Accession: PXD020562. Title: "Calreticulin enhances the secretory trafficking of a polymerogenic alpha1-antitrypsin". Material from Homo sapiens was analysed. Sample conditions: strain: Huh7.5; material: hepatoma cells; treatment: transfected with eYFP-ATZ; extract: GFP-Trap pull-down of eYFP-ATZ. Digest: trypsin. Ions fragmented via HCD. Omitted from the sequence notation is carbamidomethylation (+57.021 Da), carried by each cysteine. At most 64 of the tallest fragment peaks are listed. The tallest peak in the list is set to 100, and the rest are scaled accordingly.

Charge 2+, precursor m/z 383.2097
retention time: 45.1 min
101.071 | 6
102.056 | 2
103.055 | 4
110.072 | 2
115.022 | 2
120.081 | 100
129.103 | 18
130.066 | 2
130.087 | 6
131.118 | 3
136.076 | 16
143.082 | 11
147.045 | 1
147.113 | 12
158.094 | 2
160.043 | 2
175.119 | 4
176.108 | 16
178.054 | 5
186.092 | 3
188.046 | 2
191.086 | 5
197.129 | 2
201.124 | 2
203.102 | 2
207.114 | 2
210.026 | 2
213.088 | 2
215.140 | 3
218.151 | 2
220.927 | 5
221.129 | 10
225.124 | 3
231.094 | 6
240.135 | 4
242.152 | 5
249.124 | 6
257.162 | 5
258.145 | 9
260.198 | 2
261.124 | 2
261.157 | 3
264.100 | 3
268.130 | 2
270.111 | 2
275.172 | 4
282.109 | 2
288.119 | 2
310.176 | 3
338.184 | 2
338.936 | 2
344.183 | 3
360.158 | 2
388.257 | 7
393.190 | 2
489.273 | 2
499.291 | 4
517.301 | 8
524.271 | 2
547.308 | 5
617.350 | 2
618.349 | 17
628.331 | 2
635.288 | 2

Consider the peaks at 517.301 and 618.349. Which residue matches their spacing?
For a gap of 101.048, the match is threonine (T), with residue mass 101.048.

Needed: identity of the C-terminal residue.
It is lysine (K).

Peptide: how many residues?
7 amino acid residues.

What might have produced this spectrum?
FTEAGLK, probability 0.98

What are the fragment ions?
immonium E (102.056); immonium F (120.081); y1-H2O (129.103); y1-NH3 (130.087); y1 (147.113); a2 (221.129); int(AGL) (242.152); b2 (249.124); y2 (260.198); b3-H2O (360.158); y4 (388.257); y5-H2O (499.291); y5 (517.301); y6 (618.349)